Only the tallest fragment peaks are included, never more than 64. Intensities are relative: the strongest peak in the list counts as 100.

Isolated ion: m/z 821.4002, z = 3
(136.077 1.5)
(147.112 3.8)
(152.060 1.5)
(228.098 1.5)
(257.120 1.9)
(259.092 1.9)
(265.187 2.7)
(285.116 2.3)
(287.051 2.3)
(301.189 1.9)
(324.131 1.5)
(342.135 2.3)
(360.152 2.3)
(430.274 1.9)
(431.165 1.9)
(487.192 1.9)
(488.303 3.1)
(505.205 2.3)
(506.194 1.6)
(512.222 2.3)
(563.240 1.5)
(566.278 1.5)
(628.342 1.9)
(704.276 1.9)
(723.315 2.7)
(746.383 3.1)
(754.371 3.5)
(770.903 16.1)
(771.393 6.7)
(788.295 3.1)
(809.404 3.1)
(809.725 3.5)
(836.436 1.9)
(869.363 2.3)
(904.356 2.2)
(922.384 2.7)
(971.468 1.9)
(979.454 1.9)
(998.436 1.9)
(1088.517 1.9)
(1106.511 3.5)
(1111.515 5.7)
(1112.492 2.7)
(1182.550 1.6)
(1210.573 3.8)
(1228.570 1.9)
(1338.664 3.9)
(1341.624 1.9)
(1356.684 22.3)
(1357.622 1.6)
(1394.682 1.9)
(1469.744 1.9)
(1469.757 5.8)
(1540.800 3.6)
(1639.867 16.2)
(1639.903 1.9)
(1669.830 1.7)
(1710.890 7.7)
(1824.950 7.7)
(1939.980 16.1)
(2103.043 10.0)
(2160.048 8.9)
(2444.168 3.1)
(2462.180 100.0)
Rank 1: GGSTGYDNAVALPAGGRGDEEELVK
Confidence: 99%
Calculated monoisotopic mass: 2461.1721 Da; Explained intensity: 74%; Bond coverage: 14 of 24; Protein's organism: Arabidopsis thaliana; Neutral mass: 2461.179 Da
Peak annotations:
(136.077 1.5) "Imm-Y"
(147.112 3.8) "y1"
(152.060 1.5) "?"
(228.098 1.5) "?"
(257.120 1.9) "?"
(259.092 1.9) "int(EE)"
(265.187 2.7) "?"
(285.116 2.3) "b4-H2O"
(287.051 2.3) "?"
(301.189 1.9) "?"
(324.131 1.5) "?"
(342.135 2.3) "b5-H2O"
(360.152 2.3) "b5"
(430.274 1.9) "?"
(431.165 1.9) "?"
(487.192 1.9) "?"
(488.303 3.1) "y4"
(505.205 2.3) "b6-H2O"
(506.194 1.6) "?"
(512.222 2.3) "?"
(563.240 1.5) "?"
(566.278 1.5) "y10²⁺"
(628.342 1.9) "?"
(704.276 1.9) "?"
(723.315 2.7) "?"
(746.383 3.1) "y6"
(754.371 3.5) "y22³⁺"
(770.903 16.1) "y15²⁺"
(771.393 6.7) "?"
(788.295 3.1) "?"
(809.404 3.1) "?"
(809.725 3.5) "?"
(836.436 1.9) "?"
(869.363 2.3) "?"
(904.356 2.2) "?"
(922.384 2.7) "b10"
(971.468 1.9) "?"
(979.454 1.9) "?"
(998.436 1.9) "?"
(1088.517 1.9) "b12-H2O"
(1106.511 3.5) "b12"
(1111.515 5.7) "?"
(1112.492 2.7) "?"
(1182.550 1.6) "?"
(1210.573 3.8) "?"
(1228.570 1.9) "?"
(1338.664 3.9) "y13-H2O"
(1341.624 1.9) "?"
(1356.684 22.3) "y13"
(1357.622 1.6) "?"
(1394.682 1.9) "?"
(1469.744 1.9) "?"
(1469.757 5.8) "y14"
(1540.800 3.6) "y15"
(1639.867 16.2) "y16"
(1639.903 1.9) "?"
(1669.830 1.7) "?"
(1710.890 7.7) "y17"
(1824.950 7.7) "y18"
(1939.980 16.1) "y19"
(2103.043 10.0) "y20"
(2160.048 8.9) "y21"
(2444.168 3.1) "?"
(2462.180 100.0) "p"

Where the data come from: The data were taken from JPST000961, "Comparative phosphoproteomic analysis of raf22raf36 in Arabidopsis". Sample origin: Arabidopsis thaliana. Digestion of the proteins employed trypsin. Instrument used: TripleTOF 5600.